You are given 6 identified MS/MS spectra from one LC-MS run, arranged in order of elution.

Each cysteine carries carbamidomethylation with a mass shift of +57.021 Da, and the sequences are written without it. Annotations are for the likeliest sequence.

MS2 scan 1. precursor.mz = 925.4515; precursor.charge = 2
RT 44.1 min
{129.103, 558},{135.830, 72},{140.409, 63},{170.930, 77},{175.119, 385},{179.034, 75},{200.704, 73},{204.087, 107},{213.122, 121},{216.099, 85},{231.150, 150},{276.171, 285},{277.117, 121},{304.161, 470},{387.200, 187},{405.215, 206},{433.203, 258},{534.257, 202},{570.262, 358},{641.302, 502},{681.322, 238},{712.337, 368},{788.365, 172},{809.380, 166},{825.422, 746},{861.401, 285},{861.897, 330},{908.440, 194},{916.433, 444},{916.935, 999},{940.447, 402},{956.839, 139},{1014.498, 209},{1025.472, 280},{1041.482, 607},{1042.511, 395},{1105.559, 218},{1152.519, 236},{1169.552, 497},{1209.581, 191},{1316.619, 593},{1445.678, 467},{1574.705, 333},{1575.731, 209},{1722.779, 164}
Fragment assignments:
  175.119 y1+ +R
  304.161 y2+ +E
  433.203 y3+ +E
  570.262 y4+ +H
  641.302 y5+ +A
  712.337 y6+ +A
  825.422 y7+ +L
  940.447 y8+ +D
  1041.482 y9+ +T
  1169.552 y10+ +Q
  1316.619 y11+ +F
  1445.678 y12+ +E
  1574.705 y13+ +E
  861.401 y14++ +F
  276.171 b2+ +KF
  405.215 b3+ +E
  534.257 b4+ +E
  681.322 b5+ +F
  809.380 b6+ +Q
  1025.472 b8+ +TD
  1209.581 b10+ +LA
  1152.519 y10-NH3+
  387.200 b3-H2O+
  916.433 prec-H2O++
  916.935 prec-NH3++
  277.117 internal-FE
  861.897 y14++ isotope
Putative peptide: KFEEFQTDLAAHEER (0.99)
Calculated monoisotopic mass: 1848.8642 Da; Stretches of unproven order: none

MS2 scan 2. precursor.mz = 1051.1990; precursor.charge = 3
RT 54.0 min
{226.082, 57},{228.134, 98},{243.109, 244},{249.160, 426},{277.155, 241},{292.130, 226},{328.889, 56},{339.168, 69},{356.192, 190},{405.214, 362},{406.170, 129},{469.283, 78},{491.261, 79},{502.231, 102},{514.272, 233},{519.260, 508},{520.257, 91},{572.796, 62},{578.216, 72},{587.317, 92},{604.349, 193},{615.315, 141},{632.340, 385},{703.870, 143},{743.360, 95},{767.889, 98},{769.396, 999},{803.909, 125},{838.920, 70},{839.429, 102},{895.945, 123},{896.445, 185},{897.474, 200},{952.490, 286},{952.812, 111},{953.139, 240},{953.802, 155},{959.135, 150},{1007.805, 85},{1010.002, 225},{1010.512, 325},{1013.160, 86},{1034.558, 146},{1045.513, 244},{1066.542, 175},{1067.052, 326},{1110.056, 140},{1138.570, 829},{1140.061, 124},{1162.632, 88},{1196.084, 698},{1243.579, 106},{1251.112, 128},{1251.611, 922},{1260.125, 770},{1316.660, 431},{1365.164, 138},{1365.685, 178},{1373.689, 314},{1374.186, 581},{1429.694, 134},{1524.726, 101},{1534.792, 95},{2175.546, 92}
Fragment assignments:
  514.272 y5+
  769.396 y8+ +PSA
  1034.558 y10+ +HK
  1534.792 y15+
  767.889 y15++
  838.920 y17++ +AA
  895.945 y18++ +N
  952.490 y19++ +L
  1010.002 y20++ +D
  1066.542 y21++ +L
  1110.056 y22++ +S
  1138.570 y23++ +G
  1196.084 y24++ +D
  1260.125 y25++ +Q
  1316.660 y26++ +I
  1373.689 y27++ +N
  1013.160 y29+++ +YQ
  277.155 b2+ +IY
  405.214 b3+ +Q
  519.260 b4+ +N
  632.340 b5+ +I
  572.796 y11-H2O++
  1251.112 y25-H2O++
  1251.611 y25-NH3++
  1365.164 y27-NH3++
  502.231 b4-NH3+
  615.315 b5-NH3+
  743.360 b6-NH3+
  249.160 a2+
  491.261 a4+
  604.349 a5+
  228.134 internal-NI
  243.109 internal-QN
  292.130 internal-YQ
  356.192 internal-QNI
  406.170 internal-YQN
  839.429 y17++ isotope
  896.445 y18++ isotope
  1010.512 y20++ isotope
  1067.052 y21++ isotope
  1374.186 y27++ isotope
Putative peptide: IYQNIQDGSLDLNAAESGVQHKPSAPQGGR selected as M+1 (0.90)
Calculated monoisotopic mass: 3149.5490 Da; Stretches of unproven order: E16-Q20, H21-K22, P23-A25, P26-R30

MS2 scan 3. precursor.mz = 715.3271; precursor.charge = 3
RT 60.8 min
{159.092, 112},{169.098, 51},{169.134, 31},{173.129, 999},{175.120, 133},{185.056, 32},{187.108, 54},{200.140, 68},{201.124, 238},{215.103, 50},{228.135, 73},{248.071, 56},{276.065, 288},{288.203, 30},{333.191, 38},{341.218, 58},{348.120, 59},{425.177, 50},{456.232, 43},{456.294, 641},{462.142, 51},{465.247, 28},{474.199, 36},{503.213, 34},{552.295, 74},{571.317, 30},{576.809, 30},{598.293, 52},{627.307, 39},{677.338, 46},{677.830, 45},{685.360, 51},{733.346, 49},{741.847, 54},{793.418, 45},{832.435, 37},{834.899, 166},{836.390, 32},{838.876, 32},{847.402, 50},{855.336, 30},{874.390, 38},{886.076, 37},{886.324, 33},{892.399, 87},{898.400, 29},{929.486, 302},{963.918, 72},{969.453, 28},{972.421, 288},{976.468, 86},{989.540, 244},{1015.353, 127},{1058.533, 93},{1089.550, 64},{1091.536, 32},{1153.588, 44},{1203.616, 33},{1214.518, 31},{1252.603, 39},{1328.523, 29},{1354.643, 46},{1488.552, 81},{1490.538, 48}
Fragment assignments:
  175.120 y1+ +R
  288.203 y2+ +L
  456.294 y4+ +PA
  571.317 y5+ +D
  685.360 y6+ +N
  832.435 y7+ +F
  929.486 y8+ +P
  465.247 y8++
  1058.533 y9+ +E
  598.293 y10++ +H
  1252.603 y11+ +G
  677.338 y12++ +T
  741.847 y13++ +E
  834.899 y14++ +W
  892.399 y15++ +D
  972.421 y16++ +C
  201.124 b2+ +TV
  456.232 y8-H2O++
  733.346 y13-NH3++
  963.918 y16-NH3++
  173.129 a2+
  169.098 internal-PA
  248.071 internal-CD-CO
  276.065 internal-CD
  425.177 internal-ETGH
  462.142 internal-CDW
  474.199 internal-WETG
  159.092 imm W
Putative peptide: TVCDWETGHEPFNDPALR (0.99)
Calculated monoisotopic mass: 2142.9429 Da; Stretches of unproven order: T1-V2, P15-A16

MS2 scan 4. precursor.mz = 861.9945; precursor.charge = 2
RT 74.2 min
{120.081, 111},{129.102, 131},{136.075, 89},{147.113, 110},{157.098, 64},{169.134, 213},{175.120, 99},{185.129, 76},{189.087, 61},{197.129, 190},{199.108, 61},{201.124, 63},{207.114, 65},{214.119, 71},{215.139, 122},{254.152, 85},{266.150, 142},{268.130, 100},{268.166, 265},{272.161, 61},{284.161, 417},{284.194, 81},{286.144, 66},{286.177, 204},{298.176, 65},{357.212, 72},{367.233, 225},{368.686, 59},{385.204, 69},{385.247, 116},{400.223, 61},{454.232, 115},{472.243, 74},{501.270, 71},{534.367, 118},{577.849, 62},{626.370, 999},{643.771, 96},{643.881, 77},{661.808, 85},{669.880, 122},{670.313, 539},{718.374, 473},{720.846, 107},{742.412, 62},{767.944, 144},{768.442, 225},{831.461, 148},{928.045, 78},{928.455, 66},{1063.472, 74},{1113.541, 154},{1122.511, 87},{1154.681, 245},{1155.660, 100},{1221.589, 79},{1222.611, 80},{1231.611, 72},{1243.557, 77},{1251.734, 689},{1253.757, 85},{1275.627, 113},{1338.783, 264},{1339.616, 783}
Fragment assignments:
  147.113 y1+ +K
  718.374 y8+
  831.461 y9+ +L
  1154.681 y12+ +PLL
  577.849 y12++
  1251.734 y13+ +P
  626.370 y13++
  1338.783 y14+ +S
  669.880 y14++
  767.944 y16++ +PV
  189.087 b2+ +ST
  286.144 b3+ +P
  385.204 b4+ +V
  472.243 b5+ +S
  129.102 y1-H2O+
  268.130 b3-H2O+
  454.232 b5-H2O+
  1155.660 b12-H2O+
  357.212 a4+
  266.150 internal-PVS-H2O
  284.161 internal-PVS
  298.176 internal-TPV
  534.367 internal-PPLLL
  768.442 y16++ isotope
Putative peptide: STPVSPPLLLPATGGTSK (0.90)
Calculated monoisotopic mass: 1721.9564 Da; Stretches of unproven order: S1-T2, P7-L9, P11-S17

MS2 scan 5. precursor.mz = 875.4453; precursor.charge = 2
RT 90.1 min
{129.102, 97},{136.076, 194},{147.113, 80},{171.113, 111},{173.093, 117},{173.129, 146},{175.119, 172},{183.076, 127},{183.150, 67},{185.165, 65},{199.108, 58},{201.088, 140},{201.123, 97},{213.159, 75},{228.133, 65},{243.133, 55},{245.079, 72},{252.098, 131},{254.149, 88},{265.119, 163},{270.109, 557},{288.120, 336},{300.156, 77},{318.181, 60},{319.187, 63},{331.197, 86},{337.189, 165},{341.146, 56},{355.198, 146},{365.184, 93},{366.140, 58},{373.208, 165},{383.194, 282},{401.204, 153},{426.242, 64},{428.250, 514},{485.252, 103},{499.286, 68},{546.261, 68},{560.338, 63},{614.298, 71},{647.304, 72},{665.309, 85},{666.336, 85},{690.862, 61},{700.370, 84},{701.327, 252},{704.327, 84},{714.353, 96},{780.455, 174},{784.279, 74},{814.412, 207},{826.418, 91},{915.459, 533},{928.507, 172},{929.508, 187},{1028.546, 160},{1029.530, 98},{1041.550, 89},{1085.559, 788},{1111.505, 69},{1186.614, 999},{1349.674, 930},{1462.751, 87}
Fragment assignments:
  175.119 y1+ +R
  485.252 y3+ +YF
  614.298 y4+ +E
  701.327 y5+ +S
  814.412 y6+ +L
  915.459 y7+ +T
  1028.546 y8+ +I
  1085.559 y9+ +G
  1186.614 y10+ +T
  1349.674 y11+ +Y
  1462.751 y12+ +I
  201.088 b2+ +EA
  288.120 b3+ +S
  401.204 b4+ +I
  666.336 y11-H2O++
  183.076 b2-H2O+
  270.109 b3-H2O+
  383.194 b4-H2O+
  546.261 b5-H2O+
  647.304 b6-H2O+
  704.327 b7-H2O+
  173.093 a2+
  373.208 a4+
  171.113 internal-GI
  173.129 internal-SI-CO
  201.123 internal-SI
  265.119 internal-YT
  136.076 imm Y
Putative peptide: EASIYTGITLSEYFR (0.99)
Calculated monoisotopic mass: 1748.8621 Da; Stretches of unproven order: E1-A2, Y13-F14

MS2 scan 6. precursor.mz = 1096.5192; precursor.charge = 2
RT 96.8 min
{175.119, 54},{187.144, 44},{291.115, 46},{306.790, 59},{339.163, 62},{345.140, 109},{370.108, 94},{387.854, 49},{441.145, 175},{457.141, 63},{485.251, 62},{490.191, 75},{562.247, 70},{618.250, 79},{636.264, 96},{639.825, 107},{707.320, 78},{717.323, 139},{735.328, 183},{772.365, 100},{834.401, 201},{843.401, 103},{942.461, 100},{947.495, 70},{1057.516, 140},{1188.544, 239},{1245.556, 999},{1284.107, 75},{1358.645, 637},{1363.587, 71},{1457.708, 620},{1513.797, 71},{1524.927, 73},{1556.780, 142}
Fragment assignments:
  175.119 y1+ +R
  485.251 y3+ +FY
  772.365 y6+ +ASE
  843.401 y7+ +A
  942.461 y8+ +V
  1188.544 y10+ +MD
  1245.556 y11+ +G
  1358.645 y12+ +I
  1457.708 y13+ +V
  1556.780 y14+ +V
  636.264 b6+
  735.328 b7+ +V
  834.401 b8+ +V
  947.495 b9+ +I
  490.191 b5-H2O+
  618.250 b6-H2O+
  717.323 b7-H2O+
  345.140 internal-TDQ
Putative peptide: AGYTDQVVIGMDVAASEFYR (0.99)
Calculated monoisotopic mass: 2191.0256 Da; Stretches of unproven order: A1-Q6, M11-D12, A15-E17, F18-Y19

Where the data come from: Origin (species): Mus musculus. The sample: material: brain tryptic digest; dose: 100 ng peptide injected. The digesting enzyme was trypsin. Which instrument and fragmentation? Q Exactive and HCD.